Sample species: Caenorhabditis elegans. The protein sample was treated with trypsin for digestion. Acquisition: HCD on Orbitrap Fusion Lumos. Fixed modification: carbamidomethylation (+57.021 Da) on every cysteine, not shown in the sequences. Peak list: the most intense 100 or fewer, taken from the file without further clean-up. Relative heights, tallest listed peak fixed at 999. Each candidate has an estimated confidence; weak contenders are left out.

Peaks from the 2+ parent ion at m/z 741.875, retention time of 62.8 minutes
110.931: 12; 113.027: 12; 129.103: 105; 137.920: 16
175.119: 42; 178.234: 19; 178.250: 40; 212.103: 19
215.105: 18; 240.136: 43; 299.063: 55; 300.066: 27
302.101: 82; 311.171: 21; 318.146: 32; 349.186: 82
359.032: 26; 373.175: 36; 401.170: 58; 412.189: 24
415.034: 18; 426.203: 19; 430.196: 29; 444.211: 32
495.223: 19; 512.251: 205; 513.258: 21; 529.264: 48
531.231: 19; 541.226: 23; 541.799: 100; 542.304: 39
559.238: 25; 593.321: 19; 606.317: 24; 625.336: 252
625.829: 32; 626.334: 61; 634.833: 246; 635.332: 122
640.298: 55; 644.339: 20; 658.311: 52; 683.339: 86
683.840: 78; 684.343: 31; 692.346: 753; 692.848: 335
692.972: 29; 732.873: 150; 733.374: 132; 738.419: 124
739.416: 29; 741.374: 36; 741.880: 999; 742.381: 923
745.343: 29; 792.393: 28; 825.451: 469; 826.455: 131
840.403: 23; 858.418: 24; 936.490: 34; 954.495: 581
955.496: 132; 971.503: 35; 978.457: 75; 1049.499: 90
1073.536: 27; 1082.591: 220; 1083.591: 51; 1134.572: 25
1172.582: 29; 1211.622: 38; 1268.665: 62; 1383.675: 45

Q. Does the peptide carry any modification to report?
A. Yes, deamidation on N2.

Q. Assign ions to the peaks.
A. 175.119 (y1 +R), 349.186 (y3 +SS), 512.251 (y4 +Y), 625.336 (y5 +I), 738.419 (y6 +I), 825.451 (y7 +S), 954.495 (y8 +E), 1082.591 (y9 +K), 541.799 (y9(2+)), 1211.622 (y10 +E), 606.317 (y10(2+)), 1268.665 (y11 +G), 634.833 (y11(2+)), 1383.675 (y12 +N(deam)), 692.346 (y12(2+)), 215.105 (b2 +VN(deam)), 401.170 (b4 +GE), 529.264 (b5 +K), 658.311 (b6 +E), 745.343 (b7 +S), 373.175 (b7(2+)), 858.418 (b8 +I), 971.503 (b9 +I), 1134.572 (b10 +Y), 495.223 (y4-NH3), 936.490 (y8-H2O), 625.829 (y11-H2O(2+)), 683.339 (y12-H2O(2+)), 640.298 (b6-H2O), 840.403 (b8-H2O), 732.873 (precursor-H2O(2+)), 741.880 (precursor(2+)), 302.101 (internal N(deam)GE), 430.196 (internal N(deam)GEK), 444.211 (internal GEKE), 513.258 (y4 M+1), 542.304 (y9(2+) M+1), 626.334 (y5 M+1), 635.332 (y11(2+) M+1), 683.840 (y12-H2O(2+) M+1), 684.343 (y12-H2O(2+) M+2), 692.848 (y12(2+) M+1), 733.374 (precursor-H2O(2+) M+1), 739.416 (y6 M+1), 742.381 (precursor(2+) M+1), 826.455 (y7 M+1), 955.496 (y8 M+1), 1083.591 (y9 M+1)

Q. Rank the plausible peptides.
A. {"VN(deam)GEKESIIYSSR": "99%"}

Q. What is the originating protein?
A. Vitellogenin-1 (vit-1, P55155), residues 292 to 304 (shared; other genes: 1).